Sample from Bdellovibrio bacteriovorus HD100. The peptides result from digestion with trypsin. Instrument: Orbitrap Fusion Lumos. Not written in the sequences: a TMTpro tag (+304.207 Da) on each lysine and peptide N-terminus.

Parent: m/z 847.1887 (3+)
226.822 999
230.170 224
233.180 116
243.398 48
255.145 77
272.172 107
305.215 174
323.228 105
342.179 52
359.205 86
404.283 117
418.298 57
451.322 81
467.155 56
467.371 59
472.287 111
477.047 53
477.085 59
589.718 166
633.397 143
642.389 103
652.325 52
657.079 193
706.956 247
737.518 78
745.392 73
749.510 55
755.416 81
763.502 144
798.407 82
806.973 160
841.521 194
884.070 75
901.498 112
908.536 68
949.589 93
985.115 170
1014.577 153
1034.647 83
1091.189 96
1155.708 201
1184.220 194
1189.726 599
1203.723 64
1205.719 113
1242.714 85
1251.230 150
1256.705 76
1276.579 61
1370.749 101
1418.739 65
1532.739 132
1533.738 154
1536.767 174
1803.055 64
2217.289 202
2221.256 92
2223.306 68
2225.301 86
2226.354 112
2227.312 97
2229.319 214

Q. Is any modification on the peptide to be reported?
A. None to report.

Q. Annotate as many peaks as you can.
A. b4++ (706.96), precursor-NH3+++ (841.52), cleaved tag (305.22), b9++ (985.12), y9 (1014.58), b5++ (763.50), y8 (901.50), y4 (472.29), y2 (272.17), y6 (642.39), y12 (1370.75), b11++ (1091.19), b8++ (949.59), y3 (359.21), b10++ (1034.65), y7-H2O (755.42), b1 (737.52), y2-NH3 (255.15), y11 (1256.71), b7++ (884.07), y13 (1803.06), y3-NH3 (342.18)

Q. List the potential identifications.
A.
#1 KKNEILQMAVLSPR	99%

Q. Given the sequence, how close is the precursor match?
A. A theoretical m/z of 847.1907 puts the error at -2.3 ppm.

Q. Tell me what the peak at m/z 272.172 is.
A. The identity of the m/z 272.172 peak is y2: the last 2 residues (PR), charge 1+.

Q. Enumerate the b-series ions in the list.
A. b1, b4, b5, b7, b8, b9, b10 and b11.

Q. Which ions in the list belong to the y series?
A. y2, y3, y4, y6, y8, y9, y11, y12 and y13.